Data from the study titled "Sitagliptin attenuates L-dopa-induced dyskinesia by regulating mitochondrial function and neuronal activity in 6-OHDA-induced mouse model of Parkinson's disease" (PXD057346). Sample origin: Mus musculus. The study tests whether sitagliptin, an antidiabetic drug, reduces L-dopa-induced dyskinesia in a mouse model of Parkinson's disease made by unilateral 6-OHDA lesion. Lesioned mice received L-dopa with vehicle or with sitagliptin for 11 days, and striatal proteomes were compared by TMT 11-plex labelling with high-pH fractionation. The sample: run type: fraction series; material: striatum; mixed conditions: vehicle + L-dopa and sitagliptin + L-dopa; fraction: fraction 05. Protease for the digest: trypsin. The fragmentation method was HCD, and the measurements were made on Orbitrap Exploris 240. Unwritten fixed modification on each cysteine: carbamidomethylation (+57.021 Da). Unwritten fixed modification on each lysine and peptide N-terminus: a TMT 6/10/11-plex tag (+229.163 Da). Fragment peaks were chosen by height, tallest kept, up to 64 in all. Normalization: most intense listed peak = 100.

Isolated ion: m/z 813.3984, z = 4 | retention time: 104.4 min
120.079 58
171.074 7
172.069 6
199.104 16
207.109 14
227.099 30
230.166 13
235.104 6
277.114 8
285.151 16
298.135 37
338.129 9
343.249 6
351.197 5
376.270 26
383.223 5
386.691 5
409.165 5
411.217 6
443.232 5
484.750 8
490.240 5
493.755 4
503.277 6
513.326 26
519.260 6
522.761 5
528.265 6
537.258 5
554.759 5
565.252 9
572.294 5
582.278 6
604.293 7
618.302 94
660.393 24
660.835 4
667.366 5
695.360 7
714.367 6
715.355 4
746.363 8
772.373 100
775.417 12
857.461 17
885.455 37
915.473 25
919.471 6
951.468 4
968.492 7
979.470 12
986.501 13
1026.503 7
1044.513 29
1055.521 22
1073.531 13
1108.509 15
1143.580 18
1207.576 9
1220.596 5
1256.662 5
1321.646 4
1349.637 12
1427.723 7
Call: ICDPGLTSFEPEALGNLVEGM(+15.99)DFHK
Confidence: very high
Explained intensity: 89% | From protein: Calcium/calmodulin-dependent protein kinase type II subunit gamma (Camk2g, Q923T9) | Taxon: Mus musculus | Measured neutral mass: 3249.564 Da | Order not shown by the fragments: P11-L14, G15-N16, G20-M21
Identified fragments:
120.079: immonium F
172.069: internal GN
199.104: internal EP-CO
207.109: internal SF-CO
227.099: internal EP
230.166: whole tag
235.104: internal SF
277.114: internal FE
285.151: internal LGN
298.135: internal PEA
343.249: b1
376.270: y1
411.217: internal PEAL
490.240: y6++
503.277: b2
513.326: y2
522.761: y7-CH4SO++
554.759: y7++
572.294: y8-CH4SO++
582.278: internal PEALGN
604.293: y8++
618.302: b3
660.393: y3
660.835: y9++
714.367: y11-CH4SO++
715.355: b4
746.363: y11++
772.373: b5
775.417: y4
857.461: a6
885.455: b6
915.473: y6-CH4SO
919.471: y15-CH4SO++
951.468: y15++
968.492: b7-H2O
979.470: y6
986.501: b7
1044.513: y7-CH4SO
1055.521: b8-H2O
1073.531: b8
1108.509: y7
1143.580: y8-CH4SO
1207.576: y8
1220.596: b9
1256.662: y9-CH4SO
1321.646: a10
1349.637: b10
1427.723: y11-CH4SO